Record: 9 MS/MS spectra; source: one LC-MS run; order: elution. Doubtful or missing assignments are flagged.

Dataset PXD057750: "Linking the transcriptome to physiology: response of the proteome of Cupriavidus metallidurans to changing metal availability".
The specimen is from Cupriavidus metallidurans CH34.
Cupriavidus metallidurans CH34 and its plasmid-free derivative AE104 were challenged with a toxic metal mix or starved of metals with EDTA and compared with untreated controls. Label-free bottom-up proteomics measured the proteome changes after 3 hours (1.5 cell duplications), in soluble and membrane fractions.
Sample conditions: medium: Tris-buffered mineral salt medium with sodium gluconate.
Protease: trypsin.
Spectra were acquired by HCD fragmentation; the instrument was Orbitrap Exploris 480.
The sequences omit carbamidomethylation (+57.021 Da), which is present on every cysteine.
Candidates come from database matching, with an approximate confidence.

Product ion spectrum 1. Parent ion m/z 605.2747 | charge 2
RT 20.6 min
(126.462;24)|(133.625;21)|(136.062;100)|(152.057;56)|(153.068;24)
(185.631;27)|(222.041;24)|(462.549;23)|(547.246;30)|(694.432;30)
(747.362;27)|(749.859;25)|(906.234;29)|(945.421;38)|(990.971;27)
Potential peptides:
1. VTDM(+15.99)TVGDEAR [0.60]
What each peak is:
* 547.25 = y5
* 747.36 = y7
* 945.42 = y9-CH4SO

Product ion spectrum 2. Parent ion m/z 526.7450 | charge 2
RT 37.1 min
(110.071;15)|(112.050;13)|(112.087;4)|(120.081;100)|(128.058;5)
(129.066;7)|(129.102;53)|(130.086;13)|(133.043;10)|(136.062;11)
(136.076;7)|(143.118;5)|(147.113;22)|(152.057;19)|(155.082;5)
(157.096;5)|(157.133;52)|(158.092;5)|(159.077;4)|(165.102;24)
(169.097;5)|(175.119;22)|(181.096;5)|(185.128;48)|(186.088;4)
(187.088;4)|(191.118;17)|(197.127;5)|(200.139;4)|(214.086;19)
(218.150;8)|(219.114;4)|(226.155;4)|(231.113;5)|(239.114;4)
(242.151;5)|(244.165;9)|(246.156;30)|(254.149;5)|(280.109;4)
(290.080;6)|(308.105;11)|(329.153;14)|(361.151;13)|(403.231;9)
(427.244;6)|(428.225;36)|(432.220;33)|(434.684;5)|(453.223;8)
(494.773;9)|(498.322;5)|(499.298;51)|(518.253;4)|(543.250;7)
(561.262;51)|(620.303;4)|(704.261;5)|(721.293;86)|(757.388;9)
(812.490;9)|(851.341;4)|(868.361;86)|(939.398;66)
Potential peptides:
1. IAFCEGEAR [0.99]
Intensity explained: 59%
What each peak is:
* 112.09 = immonium R-NH3
* 120.08 = immonium F
* 133.04 = immonium C(cam)
* 157.13 = a2
* 158.09 = y1-NH3
* 175.12 = y1
* 185.13 = b2
* 191.12 = int AF-CO
* 219.11 = int AF
* 246.16 = y2
* 280.11 = int FC-CO
* 290.08 = int CE
* 308.11 = int FC
* 361.15 = y6++
* 432.22 = y4
* 434.68 = y7++
* 543.25 = y5-H2O
* 561.26 = y5
* 704.26 = y6-NH3
* 721.29 = y6
* 851.34 = y7-NH3
* 868.36 = y7
* 939.40 = y8

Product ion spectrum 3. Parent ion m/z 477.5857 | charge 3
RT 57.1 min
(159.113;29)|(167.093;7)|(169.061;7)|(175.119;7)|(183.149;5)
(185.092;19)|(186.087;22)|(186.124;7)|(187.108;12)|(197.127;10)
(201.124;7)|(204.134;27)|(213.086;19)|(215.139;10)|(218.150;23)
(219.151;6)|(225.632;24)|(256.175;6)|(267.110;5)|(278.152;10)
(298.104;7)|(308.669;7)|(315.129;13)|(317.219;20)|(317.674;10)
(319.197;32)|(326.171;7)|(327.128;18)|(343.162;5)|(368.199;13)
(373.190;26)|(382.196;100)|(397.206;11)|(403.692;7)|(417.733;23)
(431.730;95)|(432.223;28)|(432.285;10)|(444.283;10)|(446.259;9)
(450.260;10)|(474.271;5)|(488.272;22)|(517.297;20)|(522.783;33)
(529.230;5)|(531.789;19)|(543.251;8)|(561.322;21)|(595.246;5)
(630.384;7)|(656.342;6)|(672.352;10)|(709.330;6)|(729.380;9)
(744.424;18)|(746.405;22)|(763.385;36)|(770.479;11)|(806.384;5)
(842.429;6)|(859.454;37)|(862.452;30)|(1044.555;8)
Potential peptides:
1. HEYIIHFVSSAK [0.90]
Intensity explained: 6%
What each peak is:
* 201.12 = y2-NH3
* 218.15 = y2
* 219.15 = y2 isotope
* 267.11 = b2
* 397.21 = b6++
* 543.25 = b4
* 656.34 = b5

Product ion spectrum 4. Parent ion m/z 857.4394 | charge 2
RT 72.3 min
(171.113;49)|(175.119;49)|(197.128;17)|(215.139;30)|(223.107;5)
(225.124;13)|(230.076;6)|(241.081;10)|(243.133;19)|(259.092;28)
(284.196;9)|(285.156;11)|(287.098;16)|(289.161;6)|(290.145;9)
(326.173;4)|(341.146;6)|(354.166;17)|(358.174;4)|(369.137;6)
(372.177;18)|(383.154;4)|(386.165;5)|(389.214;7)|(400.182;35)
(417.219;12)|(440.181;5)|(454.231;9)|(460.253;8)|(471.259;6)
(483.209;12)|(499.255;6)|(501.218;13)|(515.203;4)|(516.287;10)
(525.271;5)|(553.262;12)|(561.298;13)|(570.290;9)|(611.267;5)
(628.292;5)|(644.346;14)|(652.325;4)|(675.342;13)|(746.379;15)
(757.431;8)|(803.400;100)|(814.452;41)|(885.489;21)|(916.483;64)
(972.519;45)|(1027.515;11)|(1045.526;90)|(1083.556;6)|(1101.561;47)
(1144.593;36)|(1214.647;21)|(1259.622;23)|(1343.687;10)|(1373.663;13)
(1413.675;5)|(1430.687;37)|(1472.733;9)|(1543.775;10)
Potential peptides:
1. AVLGNDVEIGANTAVDR [0.99]
Intensity explained: 62%
What each peak is:
* 171.11 = b2
* 175.12 = y1
* 215.14 = int EI-CO
* 225.12 = int EI-H2O
* 230.08 = int ND
* 243.13 = int EI
* 284.20 = b3
* 285.16 = int LGN
* 287.10 = int GND
* 290.15 = y2
* 358.17 = int ANTA
* 386.17 = int GNDV
* 389.21 = y3
* 400.18 = int LGND
* 460.25 = y4
* 553.26 = b6-NH3
* 561.30 = y5
* 570.29 = b6
* 652.33 = b7-NH3
* 675.34 = y6
* 746.38 = y7
* 803.40 = y8
* 916.48 = y9
* 1027.52 = y10-H2O
* 1045.53 = y10
* 1144.59 = y11
* 1259.62 = y12
* 1373.66 = y13
* 1430.69 = y14
* 1543.78 = y15

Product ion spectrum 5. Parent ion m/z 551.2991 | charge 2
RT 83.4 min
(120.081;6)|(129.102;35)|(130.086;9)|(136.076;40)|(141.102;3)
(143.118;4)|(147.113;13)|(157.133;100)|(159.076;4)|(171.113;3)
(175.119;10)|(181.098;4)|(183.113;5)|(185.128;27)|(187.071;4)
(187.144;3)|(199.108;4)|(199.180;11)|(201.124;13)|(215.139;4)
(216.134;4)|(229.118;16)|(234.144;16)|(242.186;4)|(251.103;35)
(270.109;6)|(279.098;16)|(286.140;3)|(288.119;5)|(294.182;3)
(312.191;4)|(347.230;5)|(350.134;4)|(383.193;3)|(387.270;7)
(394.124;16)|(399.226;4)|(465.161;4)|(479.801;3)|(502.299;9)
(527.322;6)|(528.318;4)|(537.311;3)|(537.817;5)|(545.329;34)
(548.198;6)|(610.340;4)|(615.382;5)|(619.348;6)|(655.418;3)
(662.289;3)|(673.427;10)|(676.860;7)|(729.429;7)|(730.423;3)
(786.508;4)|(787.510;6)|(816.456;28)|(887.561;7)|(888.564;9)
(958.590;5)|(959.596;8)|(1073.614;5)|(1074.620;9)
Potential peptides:
1. DGISNLDVLR [0.90]
Intensity explained: 10%
What each peak is:
* 175.12 = y1
* 286.14 = b3
* 387.27 = y3
* 502.30 = y4
* 615.38 = y5
* 729.43 = y6
* 816.46 = y7

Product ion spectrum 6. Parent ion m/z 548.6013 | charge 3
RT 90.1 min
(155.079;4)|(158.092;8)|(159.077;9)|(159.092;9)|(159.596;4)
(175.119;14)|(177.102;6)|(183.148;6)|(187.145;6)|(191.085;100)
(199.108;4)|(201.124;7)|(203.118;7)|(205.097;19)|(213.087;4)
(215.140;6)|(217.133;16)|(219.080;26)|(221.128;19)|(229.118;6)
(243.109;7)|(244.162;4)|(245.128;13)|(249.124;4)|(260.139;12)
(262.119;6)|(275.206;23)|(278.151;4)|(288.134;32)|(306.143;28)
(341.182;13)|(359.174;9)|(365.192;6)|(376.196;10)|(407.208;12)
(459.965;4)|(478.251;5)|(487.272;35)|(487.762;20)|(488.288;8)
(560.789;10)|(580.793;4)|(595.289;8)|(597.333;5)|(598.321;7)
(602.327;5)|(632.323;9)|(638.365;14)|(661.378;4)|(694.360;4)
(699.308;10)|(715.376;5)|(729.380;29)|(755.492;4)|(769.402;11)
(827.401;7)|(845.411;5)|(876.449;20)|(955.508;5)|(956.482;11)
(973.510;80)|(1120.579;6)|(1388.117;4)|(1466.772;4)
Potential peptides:
1. SMFGTFPFNQPDKK [0.90]
Intensity explained: 64%
What each peak is:
* 159.08 = int GT
* 177.10 = int FG-CO
* 191.09 = a2
* 205.10 = int FG
* 213.09 = int PD
* 217.13 = int FP-CO
* 219.08 = b2
* 221.13 = int TF-CO
* 243.11 = int NQ
* 245.13 = int FP
* 249.12 = int TF
* 262.12 = int FN
* 275.21 = y2
* 288.13 = int FGT-H2O
* 306.14 = int FGT
* 341.18 = int PDK
* 365.19 = y6++
* 478.25 = y8-H2O++
* 560.79 = y9++
* 597.33 = y5-H2O
* 598.32 = y5-NH3
* 699.31 = int PFNQPD
* 729.38 = y6
* 876.45 = y7
* 955.51 = y8-H2O
* 956.48 = y8-NH3
* 973.51 = y8
* 1120.58 = y9

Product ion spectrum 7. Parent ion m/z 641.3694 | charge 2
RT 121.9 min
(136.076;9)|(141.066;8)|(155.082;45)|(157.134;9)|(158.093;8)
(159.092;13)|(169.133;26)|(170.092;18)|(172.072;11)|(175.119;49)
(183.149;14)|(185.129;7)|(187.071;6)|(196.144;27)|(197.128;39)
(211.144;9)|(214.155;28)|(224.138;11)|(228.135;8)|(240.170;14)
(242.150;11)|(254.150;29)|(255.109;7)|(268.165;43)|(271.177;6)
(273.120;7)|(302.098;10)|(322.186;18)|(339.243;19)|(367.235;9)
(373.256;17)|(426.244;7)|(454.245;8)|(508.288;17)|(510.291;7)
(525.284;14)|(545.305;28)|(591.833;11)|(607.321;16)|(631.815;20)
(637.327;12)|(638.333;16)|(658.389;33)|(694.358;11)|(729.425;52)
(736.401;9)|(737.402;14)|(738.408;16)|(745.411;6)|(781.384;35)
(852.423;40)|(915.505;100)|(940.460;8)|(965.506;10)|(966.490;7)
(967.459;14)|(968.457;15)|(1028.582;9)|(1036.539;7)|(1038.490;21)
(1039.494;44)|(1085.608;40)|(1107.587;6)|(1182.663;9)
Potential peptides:
1. VPGIWAIGDVVR [0.99]
Intensity explained: 46%
What each peak is:
* 158.09 = y1-NH3
* 159.09 = immonium W
* 169.13 = a2
* 175.12 = y1
* 197.13 = b2
* 242.15 = int AIG
* 254.15 = b3
* 268.17 = int PGI
* 367.24 = b4
* 373.26 = y3
* 454.25 = int PGIW
* 525.28 = int PGIWA
* 545.31 = y5
* 591.83 = y11++
* 658.39 = y6
* 729.43 = y7
* 915.51 = y8
* 1028.58 = y9
* 1085.61 = y10
* 1182.66 = y11

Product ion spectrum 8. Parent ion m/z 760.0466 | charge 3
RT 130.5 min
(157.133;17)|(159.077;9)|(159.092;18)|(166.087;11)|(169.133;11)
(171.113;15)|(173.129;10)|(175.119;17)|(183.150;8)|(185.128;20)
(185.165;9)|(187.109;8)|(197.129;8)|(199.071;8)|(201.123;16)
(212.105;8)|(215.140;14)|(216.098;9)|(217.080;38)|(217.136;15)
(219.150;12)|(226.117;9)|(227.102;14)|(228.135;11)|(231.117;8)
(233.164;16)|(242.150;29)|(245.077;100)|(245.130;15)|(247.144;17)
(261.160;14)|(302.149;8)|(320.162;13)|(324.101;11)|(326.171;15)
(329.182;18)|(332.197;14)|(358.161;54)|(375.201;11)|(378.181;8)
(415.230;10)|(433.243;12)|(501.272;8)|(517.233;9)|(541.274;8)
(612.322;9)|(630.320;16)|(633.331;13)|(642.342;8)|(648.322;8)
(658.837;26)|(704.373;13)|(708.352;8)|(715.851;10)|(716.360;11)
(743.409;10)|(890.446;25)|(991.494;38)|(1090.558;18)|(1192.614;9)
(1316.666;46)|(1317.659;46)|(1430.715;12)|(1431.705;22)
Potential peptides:
1. DELMVFINPEVTWASENRK [0.99]
Intensity explained: 45%
What each peak is:
* 159.09 = immonium W
* 217.08 = a2
* 245.08 = b2
* 326.17 = int PEV
* 358.16 = b3
* 375.20 = int FIN
* 633.33 = y5
* 658.84 = y11++
* 704.37 = y6
* 715.85 = y12++
* 890.45 = y7
* 991.49 = y8
* 1090.56 = y9
* 1316.67 = y11
* 1317.66 = y11 isotope
* 1430.72 = y12

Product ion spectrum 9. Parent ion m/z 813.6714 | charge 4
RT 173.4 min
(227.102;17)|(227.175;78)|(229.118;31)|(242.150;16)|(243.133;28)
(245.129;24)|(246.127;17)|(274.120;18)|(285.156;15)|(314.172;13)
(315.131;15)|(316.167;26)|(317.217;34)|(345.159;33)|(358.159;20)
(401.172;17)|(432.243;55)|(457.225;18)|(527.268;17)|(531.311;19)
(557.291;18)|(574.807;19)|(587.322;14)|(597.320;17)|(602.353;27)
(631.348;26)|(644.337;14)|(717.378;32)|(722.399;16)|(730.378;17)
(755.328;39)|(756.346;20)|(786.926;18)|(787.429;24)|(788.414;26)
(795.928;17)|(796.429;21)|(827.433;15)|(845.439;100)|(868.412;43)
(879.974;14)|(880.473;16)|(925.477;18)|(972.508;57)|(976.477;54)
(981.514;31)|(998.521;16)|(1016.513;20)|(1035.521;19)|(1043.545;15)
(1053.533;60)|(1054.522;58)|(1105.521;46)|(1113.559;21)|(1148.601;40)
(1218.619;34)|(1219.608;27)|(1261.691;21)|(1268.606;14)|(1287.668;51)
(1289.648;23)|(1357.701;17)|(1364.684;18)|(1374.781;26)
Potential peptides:
1. IIGGGIVGTHAGDLISEVCLAIEMGADAVDIGK [0.99]
Intensity explained: 56%
What each peak is:
* 227.18 = b2
* 229.12 = int DL
* 243.13 = int IE
* 246.13 = int CL-CO
* 274.12 = int CL
* 285.16 = int IGGG
* 314.17 = int AIE
* 315.13 = int GADA
* 317.22 = y3
* 345.16 = int CLA
* 432.24 = y4
* 531.31 = y5
* 574.81 = b13++
* 602.35 = y6
* 631.35 = b14++
* 717.38 = y7
* 722.40 = b16-H2O++
* 786.93 = b17-H2O++
* 787.43 = b17-H2O++ isotope
* 788.41 = y8
* 795.93 = b17++
* 796.43 = b17++ isotope
* 827.43 = y9-H2O
* 845.44 = y9
* 925.48 = b19++
* 976.48 = y10
* 1043.55 = y20-H2O++
* 1105.52 = y11
* 1148.60 = b13
* 1218.62 = y12
* 1261.69 = b14
* 1289.65 = y13
* 1374.78 = b15